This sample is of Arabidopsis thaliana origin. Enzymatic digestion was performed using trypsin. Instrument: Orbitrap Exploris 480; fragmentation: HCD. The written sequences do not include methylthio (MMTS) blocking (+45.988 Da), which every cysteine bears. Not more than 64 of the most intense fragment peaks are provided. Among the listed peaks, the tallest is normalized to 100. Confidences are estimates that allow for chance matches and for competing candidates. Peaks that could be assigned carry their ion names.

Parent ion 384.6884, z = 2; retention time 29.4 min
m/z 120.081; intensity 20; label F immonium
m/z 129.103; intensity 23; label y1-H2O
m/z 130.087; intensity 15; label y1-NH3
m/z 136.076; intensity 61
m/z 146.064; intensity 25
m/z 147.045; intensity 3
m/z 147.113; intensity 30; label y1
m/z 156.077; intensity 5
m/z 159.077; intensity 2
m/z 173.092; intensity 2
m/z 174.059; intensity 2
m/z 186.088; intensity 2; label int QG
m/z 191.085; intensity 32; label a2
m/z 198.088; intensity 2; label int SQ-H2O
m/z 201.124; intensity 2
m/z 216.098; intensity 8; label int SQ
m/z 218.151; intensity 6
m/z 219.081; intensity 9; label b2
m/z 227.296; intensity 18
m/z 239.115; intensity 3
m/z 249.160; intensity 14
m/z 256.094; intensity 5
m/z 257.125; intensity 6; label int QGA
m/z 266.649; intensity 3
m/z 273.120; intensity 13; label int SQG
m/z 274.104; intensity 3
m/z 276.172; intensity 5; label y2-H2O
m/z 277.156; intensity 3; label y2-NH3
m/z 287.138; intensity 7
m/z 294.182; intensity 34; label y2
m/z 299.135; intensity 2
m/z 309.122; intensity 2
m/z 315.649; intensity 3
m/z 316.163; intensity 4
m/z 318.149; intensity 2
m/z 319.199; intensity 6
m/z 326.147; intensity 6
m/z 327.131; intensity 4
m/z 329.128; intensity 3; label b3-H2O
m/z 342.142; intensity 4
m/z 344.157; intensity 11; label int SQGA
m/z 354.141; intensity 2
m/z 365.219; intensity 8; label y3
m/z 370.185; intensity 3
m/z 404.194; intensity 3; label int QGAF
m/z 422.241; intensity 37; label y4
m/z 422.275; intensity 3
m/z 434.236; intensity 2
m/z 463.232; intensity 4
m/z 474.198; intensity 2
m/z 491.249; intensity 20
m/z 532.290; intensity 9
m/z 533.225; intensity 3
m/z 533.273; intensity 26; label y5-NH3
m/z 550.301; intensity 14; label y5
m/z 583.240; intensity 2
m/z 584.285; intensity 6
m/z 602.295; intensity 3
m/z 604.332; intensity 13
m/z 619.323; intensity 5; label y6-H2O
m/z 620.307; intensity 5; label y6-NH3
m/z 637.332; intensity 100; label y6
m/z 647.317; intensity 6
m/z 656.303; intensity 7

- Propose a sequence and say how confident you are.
    MSQGAFK | 99%

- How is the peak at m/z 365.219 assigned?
  That peak, m/z 365.219, is y3: the last 3 residues (AFK), charge 1+.

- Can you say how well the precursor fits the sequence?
  The calculated value is m/z 384.6891, and the resulting error is -1.8 ppm.